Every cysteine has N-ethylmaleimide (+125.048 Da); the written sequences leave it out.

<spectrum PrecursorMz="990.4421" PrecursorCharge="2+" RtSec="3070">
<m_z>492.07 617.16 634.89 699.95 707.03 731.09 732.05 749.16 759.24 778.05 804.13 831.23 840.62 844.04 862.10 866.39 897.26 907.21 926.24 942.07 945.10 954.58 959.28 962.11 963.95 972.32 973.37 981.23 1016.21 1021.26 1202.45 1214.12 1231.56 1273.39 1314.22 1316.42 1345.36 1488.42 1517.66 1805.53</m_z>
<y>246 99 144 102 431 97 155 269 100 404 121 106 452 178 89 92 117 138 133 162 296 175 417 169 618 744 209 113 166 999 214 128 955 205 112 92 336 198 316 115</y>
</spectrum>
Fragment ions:
y4	492.07
b6-H2O	617.16
b6	634.89
y6	707.03
b7-H2O	731.09
b7-NH3	732.05
b7	749.16
y15^2+	759.24
y7	778.05
y16^2+	840.62
y17^2+	897.26
y8	907.21
b9	959.28
y9	963.95
parent-H2O^2+	981.23
b10	1016.21
y10	1021.26
b12	1202.45
y12	1231.56
b13	1273.39
y13	1345.36
b15	1488.42
y15	1517.66
b18	1805.53
Top hit: ADIYGDNPIGGEASQGMER, very strong
Mods: none
Bonds covered: 12 of 18
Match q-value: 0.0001
Observed mass: 1978.870 Da
Order not fixed by the main ion series: A1-D2, G5-D6, P8-I9, S14-Q15, G16-E18

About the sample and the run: enzyme=trypsin. Setup: Orbitrap Fusion Lumos, CID. Fragment masses are of low resolution, good to about 0.5 m/z.